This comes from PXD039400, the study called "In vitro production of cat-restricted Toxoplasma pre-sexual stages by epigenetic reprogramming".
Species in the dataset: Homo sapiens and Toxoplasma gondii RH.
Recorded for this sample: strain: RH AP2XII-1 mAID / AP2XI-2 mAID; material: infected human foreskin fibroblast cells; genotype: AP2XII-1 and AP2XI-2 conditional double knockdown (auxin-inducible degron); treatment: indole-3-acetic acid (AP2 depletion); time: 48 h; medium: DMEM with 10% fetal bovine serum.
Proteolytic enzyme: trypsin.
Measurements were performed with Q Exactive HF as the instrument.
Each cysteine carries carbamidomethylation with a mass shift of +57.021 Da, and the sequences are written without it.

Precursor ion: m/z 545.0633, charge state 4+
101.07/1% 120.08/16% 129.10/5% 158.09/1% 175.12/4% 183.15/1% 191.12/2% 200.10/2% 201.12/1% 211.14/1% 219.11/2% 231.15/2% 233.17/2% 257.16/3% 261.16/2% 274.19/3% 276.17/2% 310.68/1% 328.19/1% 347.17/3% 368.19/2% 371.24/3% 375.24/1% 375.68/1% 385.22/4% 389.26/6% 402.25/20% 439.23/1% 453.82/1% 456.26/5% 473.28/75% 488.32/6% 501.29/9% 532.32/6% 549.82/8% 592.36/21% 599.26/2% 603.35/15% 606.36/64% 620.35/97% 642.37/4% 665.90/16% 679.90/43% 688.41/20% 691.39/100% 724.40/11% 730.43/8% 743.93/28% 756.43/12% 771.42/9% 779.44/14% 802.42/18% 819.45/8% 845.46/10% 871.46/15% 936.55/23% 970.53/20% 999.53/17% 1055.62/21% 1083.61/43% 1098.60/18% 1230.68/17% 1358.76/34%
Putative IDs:
- KFLVDIERPLFQAFAQVR, probability 0.99
Modified residues: none
Chemical formula: C103H161N27O25
Calculated mass: 2176.2157 Da
Error: +3.9 ppm
Share of listed intensity explained: 62%
Cleavages seen: 14 of 17
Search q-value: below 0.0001
Taxon: Toxoplasma gondii
Residues whose order the peaks leave open: K1-F2, I6-R8
Annotation: {"y1+": 175.12, "y2+": 274.19, "y3+": 402.25, "y4+": 473.28, "y5+": 620.35, "y5++": 310.68, "y6+": 691.39, "y7+": 819.45, "b2+": 276.17, "b3+": 389.26, "b4+": 488.32, "b5+": 603.35, "b8++": 501.29, "b9++": 549.82, "b10++": 606.36, "b11++": 679.90, "b12++": 743.93, "b13++": 779.44, "y1-NH3+": 158.09, "y2-NH3+": 257.16, "y3-NH3+": 385.22, "y4-NH3+": 456.26, "y7-NH3+": 802.42, "b3-H2O+": 371.24, "internal-PL-CO": 183.15, "internal-AF-CO": 191.12, "internal-QA": 200.10, "internal-PL": 211.14, "internal-AF": 219.11, "internal-FL-CO": 233.17, "internal-FL": 261.16, "internal-LVD": 328.19, "internal-FQA": 347.17, "imm(Q)": 101.07, "imm(F)": 120.08}